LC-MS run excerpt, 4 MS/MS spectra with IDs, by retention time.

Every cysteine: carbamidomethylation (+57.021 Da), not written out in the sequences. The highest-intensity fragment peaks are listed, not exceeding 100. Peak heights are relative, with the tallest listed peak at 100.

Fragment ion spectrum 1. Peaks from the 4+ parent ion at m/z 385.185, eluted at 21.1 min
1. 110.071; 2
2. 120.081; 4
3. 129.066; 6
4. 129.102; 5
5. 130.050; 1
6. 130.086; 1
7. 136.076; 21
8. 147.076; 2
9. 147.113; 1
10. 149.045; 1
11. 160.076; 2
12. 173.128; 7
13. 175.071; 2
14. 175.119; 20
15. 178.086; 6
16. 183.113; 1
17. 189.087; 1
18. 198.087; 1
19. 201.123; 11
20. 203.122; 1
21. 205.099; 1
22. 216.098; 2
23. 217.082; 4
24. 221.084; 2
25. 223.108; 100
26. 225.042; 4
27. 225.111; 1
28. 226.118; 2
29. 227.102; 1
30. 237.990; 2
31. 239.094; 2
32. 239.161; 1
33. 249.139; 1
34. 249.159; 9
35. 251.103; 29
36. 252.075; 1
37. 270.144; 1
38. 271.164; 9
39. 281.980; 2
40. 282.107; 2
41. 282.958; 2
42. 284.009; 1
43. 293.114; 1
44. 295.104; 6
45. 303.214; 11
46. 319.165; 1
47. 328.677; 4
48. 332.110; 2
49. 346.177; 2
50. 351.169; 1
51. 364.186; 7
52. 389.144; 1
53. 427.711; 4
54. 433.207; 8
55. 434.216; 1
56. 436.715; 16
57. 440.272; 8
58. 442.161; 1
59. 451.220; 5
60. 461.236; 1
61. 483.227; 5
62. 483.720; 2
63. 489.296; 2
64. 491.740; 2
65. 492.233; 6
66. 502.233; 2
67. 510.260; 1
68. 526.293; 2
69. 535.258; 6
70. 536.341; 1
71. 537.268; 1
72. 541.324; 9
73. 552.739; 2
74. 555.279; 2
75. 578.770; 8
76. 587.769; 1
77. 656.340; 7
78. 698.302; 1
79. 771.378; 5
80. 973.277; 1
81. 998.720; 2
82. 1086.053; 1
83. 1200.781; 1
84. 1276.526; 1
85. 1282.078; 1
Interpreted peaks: 110.071 -> immonium H; 136.076 -> immonium Y; 147.076 -> internal-SS-CO; 173.128 -> internal-IS-CO; 175.071 -> internal-SS; 175.119 -> y(1); 183.113 -> internal-IS-H2O; 189.087 -> internal-TN(+0.98)-CO; 198.087 -> internal-SQ-H2O; 201.123 -> internal-IS; 216.098 -> internal-SQ; 217.082 -> internal-TN(+0.98); 223.108 -> a(2); 251.103 -> b(2); 271.164 -> y(4)++; 303.214 -> y(2); 328.677 -> y(5)++; 332.110 -> internal-TN(+0.98)D; 346.177 -> b(3)-H2O; 364.186 -> b(3); 427.711 -> y(7)-H2O++; 433.207 -> b(4)-H2O; 436.715 -> y(7)++; 440.272 -> y(3); 451.220 -> b(4); 491.740 -> y(8)-H2O++; 492.233 -> y(8)-NH3++; 535.258 -> y(9)-H2O++; 541.324 -> y(4); 578.770 -> y(10)-H2O++; 587.769 -> y(10)++; 656.340 -> y(5); 771.378 -> y(6)
Putative peptide: SYISSQTN(+0.98)DTHKR, 99%

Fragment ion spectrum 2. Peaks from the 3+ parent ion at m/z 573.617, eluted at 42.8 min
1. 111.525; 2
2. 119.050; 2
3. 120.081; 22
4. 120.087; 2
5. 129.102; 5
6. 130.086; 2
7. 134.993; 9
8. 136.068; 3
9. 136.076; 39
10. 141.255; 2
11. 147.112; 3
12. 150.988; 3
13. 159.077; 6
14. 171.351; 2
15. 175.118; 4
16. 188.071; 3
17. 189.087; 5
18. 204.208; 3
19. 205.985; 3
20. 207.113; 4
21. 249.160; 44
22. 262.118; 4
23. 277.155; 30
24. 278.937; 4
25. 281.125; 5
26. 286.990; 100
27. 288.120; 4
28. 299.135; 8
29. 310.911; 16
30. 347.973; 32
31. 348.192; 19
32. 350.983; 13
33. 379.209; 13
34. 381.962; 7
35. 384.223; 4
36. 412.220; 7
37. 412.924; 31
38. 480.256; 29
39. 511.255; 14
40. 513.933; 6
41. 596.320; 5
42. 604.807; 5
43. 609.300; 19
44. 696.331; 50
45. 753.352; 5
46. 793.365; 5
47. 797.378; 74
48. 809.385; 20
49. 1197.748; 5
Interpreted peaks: 120.081 -> immonium F; 136.076 -> immonium Y; 159.077 -> internal-TG; 175.118 -> y(1); 189.087 -> internal-TS; 249.160 -> a(2); 277.155 -> b(2); 281.125 -> internal-PSN-H2O; 288.120 -> internal-ETG; 299.135 -> internal-PSN; 348.192 -> b(3); 379.209 -> y(3); 412.220 -> internal-PSNI; 480.256 -> y(4); 511.255 -> b(4); 609.300 -> y(5); 696.331 -> y(6); 797.378 -> y(7); 809.385 -> b(7)
Putative peptide: IYAYPSNITSETGFR, 99%

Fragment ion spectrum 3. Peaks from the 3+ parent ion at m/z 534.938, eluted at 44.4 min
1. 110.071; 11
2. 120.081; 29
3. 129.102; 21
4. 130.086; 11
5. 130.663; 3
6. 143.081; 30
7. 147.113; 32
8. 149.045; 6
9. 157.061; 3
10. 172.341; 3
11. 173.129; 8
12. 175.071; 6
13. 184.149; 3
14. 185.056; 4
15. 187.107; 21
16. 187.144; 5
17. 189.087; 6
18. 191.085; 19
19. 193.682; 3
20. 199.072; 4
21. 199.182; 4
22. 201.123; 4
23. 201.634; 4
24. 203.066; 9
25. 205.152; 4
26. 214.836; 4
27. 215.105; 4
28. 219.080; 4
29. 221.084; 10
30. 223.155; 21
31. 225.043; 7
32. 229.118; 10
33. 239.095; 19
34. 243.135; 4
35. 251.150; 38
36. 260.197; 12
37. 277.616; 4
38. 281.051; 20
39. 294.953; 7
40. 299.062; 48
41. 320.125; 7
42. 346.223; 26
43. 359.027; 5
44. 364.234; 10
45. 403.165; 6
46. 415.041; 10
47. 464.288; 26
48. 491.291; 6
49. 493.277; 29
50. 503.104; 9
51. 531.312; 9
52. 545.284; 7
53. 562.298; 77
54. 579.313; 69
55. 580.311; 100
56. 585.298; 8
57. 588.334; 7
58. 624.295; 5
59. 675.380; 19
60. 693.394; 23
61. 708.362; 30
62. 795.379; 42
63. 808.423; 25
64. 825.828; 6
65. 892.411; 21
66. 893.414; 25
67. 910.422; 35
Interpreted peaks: 110.071 -> immonium H; 120.081 -> immonium F; 129.102 -> y(1)-H2O; 130.086 -> y(1)-NH3; 147.113 -> y(1); 173.129 -> internal-SL-CO; 175.071 -> internal-DS-CO; 185.056 -> internal-DS-H2O; 201.123 -> internal-SL; 203.066 -> internal-DS; 223.155 -> a(2); 229.118 -> internal-LD; 243.135 -> internal-LE; 251.150 -> b(2); 260.197 -> y(2); 320.125 -> internal-DGF; 346.223 -> b(3)-H2O; 364.234 -> b(3); 464.288 -> y(4); 493.277 -> b(4); 562.298 -> b(5)-H2O; 579.313 -> y(5); 580.311 -> b(5); 675.380 -> b(6)-H2O; 693.394 -> b(6); 708.362 -> y(6); 795.379 -> y(7); 808.423 -> b(7); 892.411 -> y(8)-H2O; 910.422 -> y(8)
Putative peptide: HILESLDSEDGFIK, 99%

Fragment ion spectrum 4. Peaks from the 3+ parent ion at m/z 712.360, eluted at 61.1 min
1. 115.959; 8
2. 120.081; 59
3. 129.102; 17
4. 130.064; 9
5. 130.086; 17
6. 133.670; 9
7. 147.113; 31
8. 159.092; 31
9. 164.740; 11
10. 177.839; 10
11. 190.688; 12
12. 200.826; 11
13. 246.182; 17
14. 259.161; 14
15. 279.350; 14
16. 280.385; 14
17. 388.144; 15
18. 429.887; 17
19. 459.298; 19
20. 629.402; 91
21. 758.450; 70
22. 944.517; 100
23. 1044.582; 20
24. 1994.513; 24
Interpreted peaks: 129.102 -> y(1)-H2O; 130.086 -> y(1)-NH3; 147.113 -> y(1); 159.092 -> immonium W; 246.182 -> y(2); 459.298 -> y(4); 629.402 -> y(6); 758.450 -> y(7); 944.517 -> y(8)
Putative peptide: (+42.01)-YMNSGPVVAMVWEGLNVVK, 90%

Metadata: Species: Homo sapiens. The proteins underwent trypsin digestion. Peptides were fragmented with HCD.